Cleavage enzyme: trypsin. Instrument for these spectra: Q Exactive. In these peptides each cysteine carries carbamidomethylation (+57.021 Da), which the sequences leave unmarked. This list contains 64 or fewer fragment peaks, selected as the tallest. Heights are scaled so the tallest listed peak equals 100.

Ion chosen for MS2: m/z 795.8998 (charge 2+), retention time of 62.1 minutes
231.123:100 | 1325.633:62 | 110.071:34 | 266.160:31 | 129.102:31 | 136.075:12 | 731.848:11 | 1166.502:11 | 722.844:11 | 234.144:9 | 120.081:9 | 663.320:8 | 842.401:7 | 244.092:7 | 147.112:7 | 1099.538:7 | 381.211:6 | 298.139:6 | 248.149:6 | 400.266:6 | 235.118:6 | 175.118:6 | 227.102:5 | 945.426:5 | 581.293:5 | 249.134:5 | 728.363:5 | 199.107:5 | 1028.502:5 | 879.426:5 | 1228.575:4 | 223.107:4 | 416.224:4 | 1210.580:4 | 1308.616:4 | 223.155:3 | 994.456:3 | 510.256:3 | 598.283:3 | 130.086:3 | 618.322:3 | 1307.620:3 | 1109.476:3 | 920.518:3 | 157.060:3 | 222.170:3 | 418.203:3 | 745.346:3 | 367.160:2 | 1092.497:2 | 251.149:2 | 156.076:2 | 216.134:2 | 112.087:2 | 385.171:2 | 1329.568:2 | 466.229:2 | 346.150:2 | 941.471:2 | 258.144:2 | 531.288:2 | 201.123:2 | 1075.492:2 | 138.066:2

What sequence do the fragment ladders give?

Precursor (2+) at m/z 795.8998: neutral mass 1589.785 Da.

y ladder (C-terminus first), start = water + proton (19.018):
y1 147.112: +128.094 = K
y2 234.144: +87.032 = S
y3 381.211: +147.067 = F
y4 510.256: +129.045 = E
y5 581.293: +71.037 = A
y6 728.363: +147.070 = F
y7 842.401: +114.038 = N
y8 941.471: +99.070 = V
y9 1028.502: +87.031 = S
y10 1099.538: +71.036 = A
y11 1228.575: +129.037 = E
y12 1325.633: +97.058 = P
Going from the last y ion to the whole peptide (MH+): 265.16 = a gap that fits H + K (order open)

b series, read from the N-terminus, beginning at a proton (1.007):
b2 266.160: +265.153 = a gap that fits H + K (order open)
b ion 1210.580: +944.420 = an unassigned stretch
From the last b ion to the whole peptide (MH+ - H2O): 362.20 = an unassigned stretch

Together the steps give [265.153]PEASVNFAEFSK, with each open stretch written as its mass.

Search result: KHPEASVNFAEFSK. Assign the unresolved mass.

265.153: KH, 265.154 by calculation
The peptide's calculated mass is 1589.784 Da.

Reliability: very strong, 99%
Annotation: 147.112 y_1+ | 234.144 y_2+ | 381.211 y_3+ | 510.256 y_4+ | 581.293 y_5+ | 728.363 y_6+ | 842.401 y_7+ | 941.471 y_8+ | 1028.502 y_9+ | 1099.538 y_10+ | 1228.575 y_11+ | 1325.633 y_12+ | 663.320 y_12++ | 731.848 y_13++ | 266.160 b_2+ | 1210.580 b_11+ | 722.844 b_13++ | 129.102 y_1-H2O+ | 130.086 y_1-NH3+ | 216.134 y_2-H2O+ | 1307.620 y_12-H2O+ | 1308.616 y_12-NH3+ | 248.149 b_2-H2O+ | 249.134 b_2-NH3+ | 199.107 internal PE-CO | 227.102 internal PE | 235.118 internal HP | 258.144 internal ASV | 298.139 internal PEA | 385.171 internal PEAS | 598.283 internal PEASVN | 110.071 imm. H | 120.081 imm. F